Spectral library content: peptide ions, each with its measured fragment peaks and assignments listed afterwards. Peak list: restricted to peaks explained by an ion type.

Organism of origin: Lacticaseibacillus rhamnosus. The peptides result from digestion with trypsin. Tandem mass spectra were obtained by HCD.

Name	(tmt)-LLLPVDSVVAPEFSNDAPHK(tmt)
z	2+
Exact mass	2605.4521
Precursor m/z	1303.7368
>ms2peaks
m/z 230.171 intensité 18 tag ion
m/z 312.157 intensité 7 int(PVD)
m/z 315.260 intensité 10 a1
m/z 343.254 intensité 28 b1
m/z 376.277 intensité 13 y1
m/z 428.346 intensité 9 a2
m/z 456.339 intensité 66 b2
m/z 513.335 intensité 12 y2
m/z 541.429 intensité 8 a3
m/z 569.423 intensité 100 b3
m/z 610.388 intensité 48 y3
m/z 681.424 intensité 37 y4
m/z 765.546 intensité 7 b5
m/z 796.459 intensité 6 y5
m/z 880.571 intensité 22 b6
m/z 967.598 intensité 5 b7
m/z 1066.678 intensité 10 b8
m/z 1165.736 intensité 21 b9
m/z 1236.765 intensité 21 b10
m/z 1295.229 intensité 6 parent-NH3 2+
m/z 1370.693 intensité 33 y10
m/z 1441.726 intensité 14 y11
m/z 1540.798 intensité 12 y12
m/z 1726.880 intensité 12 y14
m/z 1997.089 intensité 5 b17
m/z 2038.031 intensité 18 y17
END
P(correct): 0.99

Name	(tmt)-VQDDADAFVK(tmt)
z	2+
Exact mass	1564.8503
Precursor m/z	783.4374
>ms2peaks
m/z 230.170 intensité 100 tag ion
m/z 301.243 intensité 31 a1
m/z 329.239 intensité 53 b1
m/z 376.276 intensité 75 y1
m/z 475.344 intensité 29 y2
m/z 572.324 intensité 41 b3
m/z 622.414 intensité 22 y3
m/z 687.354 intensité 43 b4
m/z 693.450 intensité 51 y4
m/z 873.417 intensité 59 b6
m/z 944.456 intensité 30 b7
m/z 1091.524 intensité 26 b8
m/z 1237.622 intensité 26 y9
END
P(correct): 0.99

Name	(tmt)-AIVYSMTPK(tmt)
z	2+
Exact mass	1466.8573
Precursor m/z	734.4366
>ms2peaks
m/z 230.170 intensité 45 tag ion
m/z 273.212 intensité 12 a1
m/z 301.207 intensité 62 b1
m/z 376.276 intensité 9 y1
m/z 386.296 intensité 13 a2
m/z 414.291 intensité 56 b2
m/z 473.328 intensité 100 y2
m/z 485.365 intensité 7 a3
m/z 513.359 intensité 45 b3
m/z 574.376 intensité 19 y3
m/z 676.422 intensité 18 b4
m/z 705.416 intensité 13 y4
m/z 725.433 intensité 9 parent-H2O 2+
m/z 745.447 intensité 5 b5-H2O
m/z 763.455 intensité 13 b5
m/z 792.448 intensité 22 y5
m/z 876.482 intensité 9 b6-H2O
m/z 894.498 intensité 13 b6
m/z 955.513 intensité 34 y6
m/z 977.534 intensité 6 b7-H2O
m/z 995.543 intensité 27 b7
m/z 1054.583 intensité 27 y7
m/z 1167.670 intensité 8 y8
END
P(correct): 0.99